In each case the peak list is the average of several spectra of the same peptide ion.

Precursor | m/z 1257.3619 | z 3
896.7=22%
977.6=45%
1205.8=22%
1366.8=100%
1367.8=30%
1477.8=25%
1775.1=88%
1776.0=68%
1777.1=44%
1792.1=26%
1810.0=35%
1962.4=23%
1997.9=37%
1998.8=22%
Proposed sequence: (itraq8)-LFLTVVNNC(cam)PFTVWPAIQPNAGHPVLEK(itraq8) - uncertain
Explained peaks:
mz,ion
896.7,b13-H2O^2 or b21^3
977.6,b6
1205.8,b8
1775.1,y14
1776.0,y14 M+1
1792.1,b13-H2O
1810.0,b13

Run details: In terms of species, the sample is from Arabidopsis thaliana. The experiment used CID for fragmentation. Fragment m/z values are accurate only to about 0.5.